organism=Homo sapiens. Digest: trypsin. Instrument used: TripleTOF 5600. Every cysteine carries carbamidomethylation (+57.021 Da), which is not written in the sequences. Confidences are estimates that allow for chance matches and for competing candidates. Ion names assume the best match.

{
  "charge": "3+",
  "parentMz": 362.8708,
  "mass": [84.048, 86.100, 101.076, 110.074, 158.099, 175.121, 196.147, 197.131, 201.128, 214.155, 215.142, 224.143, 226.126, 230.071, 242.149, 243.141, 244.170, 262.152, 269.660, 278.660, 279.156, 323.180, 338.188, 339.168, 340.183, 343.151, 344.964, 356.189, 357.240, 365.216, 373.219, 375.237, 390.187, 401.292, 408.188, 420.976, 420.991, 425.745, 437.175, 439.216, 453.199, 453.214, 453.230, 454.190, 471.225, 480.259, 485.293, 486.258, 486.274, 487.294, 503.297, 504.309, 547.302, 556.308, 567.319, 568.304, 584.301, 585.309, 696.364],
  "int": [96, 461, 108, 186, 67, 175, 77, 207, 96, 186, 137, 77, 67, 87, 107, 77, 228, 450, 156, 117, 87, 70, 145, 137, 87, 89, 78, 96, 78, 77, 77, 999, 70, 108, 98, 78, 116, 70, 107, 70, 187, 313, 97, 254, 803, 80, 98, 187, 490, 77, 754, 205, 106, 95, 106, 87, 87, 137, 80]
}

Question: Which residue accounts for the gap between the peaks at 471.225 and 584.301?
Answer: They sit 113.076 apart, and that matches leucine or isoleucine (L/I) (residue mass 113.084).

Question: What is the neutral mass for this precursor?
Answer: Multiplying (m/z − 1.00728) by 3 gives a neutral mass of 1085.591 Da.

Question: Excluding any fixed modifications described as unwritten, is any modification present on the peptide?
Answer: No, none.

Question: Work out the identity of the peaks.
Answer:
  175.121 y1
  262.152 y2
  375.237 y3
  503.297 y4
  242.149 b2
  356.189 b3
  471.225 b4
  584.301 b5
  485.293 y4-H2O
  486.274 y4-NH3
  243.141 y4-H2O 2+
  224.143 b2-H2O
  338.188 b3-H2O
  339.168 b3-NH3
  453.214 b4-H2O
  454.190 b4-NH3
  214.155 a2
  556.308 a5

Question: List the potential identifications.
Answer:
1) QINDIQLSR (confidence 0.99)

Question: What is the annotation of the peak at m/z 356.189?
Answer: The signal at m/z 356.189 is annotated b3: the first 3 residues (QIN), charge 1+.